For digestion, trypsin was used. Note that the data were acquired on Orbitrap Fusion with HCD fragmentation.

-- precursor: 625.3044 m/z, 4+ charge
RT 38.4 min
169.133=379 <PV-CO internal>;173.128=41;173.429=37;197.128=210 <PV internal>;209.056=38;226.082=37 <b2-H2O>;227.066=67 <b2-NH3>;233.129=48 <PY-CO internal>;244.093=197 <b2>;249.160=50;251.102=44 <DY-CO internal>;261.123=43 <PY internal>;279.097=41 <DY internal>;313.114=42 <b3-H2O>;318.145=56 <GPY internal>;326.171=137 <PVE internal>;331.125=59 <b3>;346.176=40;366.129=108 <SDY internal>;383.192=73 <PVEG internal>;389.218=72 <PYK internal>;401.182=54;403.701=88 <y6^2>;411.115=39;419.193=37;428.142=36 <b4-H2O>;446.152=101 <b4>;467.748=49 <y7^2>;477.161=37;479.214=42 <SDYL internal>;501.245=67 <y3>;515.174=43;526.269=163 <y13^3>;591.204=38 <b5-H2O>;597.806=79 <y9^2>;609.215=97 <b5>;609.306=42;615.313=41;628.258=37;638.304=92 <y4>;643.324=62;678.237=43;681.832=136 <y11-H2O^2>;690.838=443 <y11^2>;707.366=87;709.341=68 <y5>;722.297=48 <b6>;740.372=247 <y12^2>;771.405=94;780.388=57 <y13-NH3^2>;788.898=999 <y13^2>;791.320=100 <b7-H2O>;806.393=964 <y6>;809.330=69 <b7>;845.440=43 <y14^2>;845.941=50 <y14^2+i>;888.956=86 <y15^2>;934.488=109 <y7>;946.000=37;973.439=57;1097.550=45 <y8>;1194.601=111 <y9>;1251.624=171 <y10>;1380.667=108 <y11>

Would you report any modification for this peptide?
No.

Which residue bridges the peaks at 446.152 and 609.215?
It works out to 163.063, which fits tyrosine (Y) (residue mass 163.063).

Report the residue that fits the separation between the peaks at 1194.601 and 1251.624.
Between the peaks lies a gap of 57.023, matching glycine (G), for which the residue mass is 57.021.

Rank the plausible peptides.
* DQSDYLSIPVEGPYKPAHYRY, 99%

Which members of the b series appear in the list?
b2, b3, b4, b5, b6 and b7.

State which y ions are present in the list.
y3, y4, y5, y6, y7, y8, y9, y10, y11, y12, y13, y14 and y15.

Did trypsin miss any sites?
1 skipped, after R20.